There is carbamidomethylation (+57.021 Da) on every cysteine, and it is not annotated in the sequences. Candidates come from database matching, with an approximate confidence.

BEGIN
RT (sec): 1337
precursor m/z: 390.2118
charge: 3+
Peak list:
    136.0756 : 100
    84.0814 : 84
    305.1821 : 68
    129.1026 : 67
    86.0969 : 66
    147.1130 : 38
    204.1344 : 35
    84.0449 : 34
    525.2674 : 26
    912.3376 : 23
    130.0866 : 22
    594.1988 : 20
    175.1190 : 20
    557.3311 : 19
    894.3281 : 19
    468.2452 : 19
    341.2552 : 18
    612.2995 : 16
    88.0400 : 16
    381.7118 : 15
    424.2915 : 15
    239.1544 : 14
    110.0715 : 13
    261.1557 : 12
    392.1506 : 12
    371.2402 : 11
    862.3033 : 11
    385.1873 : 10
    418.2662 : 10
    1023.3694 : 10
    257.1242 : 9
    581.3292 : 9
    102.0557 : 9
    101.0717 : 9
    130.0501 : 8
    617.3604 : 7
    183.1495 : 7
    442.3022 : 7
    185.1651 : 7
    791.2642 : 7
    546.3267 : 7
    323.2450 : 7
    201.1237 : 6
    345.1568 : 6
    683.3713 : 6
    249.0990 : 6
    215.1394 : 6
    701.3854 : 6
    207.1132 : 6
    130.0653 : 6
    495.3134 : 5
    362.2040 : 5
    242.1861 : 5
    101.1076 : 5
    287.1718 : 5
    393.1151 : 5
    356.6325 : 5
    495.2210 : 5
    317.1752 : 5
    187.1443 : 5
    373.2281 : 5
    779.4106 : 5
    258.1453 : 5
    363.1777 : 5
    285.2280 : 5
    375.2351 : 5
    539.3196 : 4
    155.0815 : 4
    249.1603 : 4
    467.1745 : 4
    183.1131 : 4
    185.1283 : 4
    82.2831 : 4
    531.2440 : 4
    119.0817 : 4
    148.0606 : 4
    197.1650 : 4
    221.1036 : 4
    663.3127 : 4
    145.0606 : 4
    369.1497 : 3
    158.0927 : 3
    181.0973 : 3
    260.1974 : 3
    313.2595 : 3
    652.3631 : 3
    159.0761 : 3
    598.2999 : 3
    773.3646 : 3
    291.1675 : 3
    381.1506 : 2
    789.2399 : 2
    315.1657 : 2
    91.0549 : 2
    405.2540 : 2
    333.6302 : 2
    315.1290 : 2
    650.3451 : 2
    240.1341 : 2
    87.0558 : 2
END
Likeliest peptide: KLVTDSGYTGK (confident, 99%)
Precursor mass error: +0.0 ppm
Share of listed intensity explained: 58%
Backbone bonds with an ion: 9 of 10
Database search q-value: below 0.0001
Residues whose order the peaks leave open: K1-L2
Annotation: imm. Y = 136.08; imm. K-NH3 = 84.08; y3+ = 305.18; y1-H2O+ = 129.10; imm. L/I = 86.10; y1+ = 147.11; y2+ = 204.13; y5+ = 525.27; y1-NH3+ = 130.09; b5+ = 557.33; y4+ = 468.25; b3+ = 341.26; y6+ = 612.30; imm. D = 88.04; b4-H2O+ = 424.29; b4+ = 442.30; b3-H2O+ = 323.25; int(VT) = 201.12; b7-H2O+ = 683.37; b7+ = 701.39; b2+ = 242.19; a1+ = 101.11; y3-H2O+ = 287.17; b5-H2O+ = 539.32; int(VT-H2O) = 183.11; int(SG) = 145.06; a3+ = 313.26; int(TG) = 159.08

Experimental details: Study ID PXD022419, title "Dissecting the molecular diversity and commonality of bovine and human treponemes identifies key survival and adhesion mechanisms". Experimental condition: organism: Treponema phagedenis; material: cell pellet. The peptides result from digestion with trypsin. The data come from Q Exactive.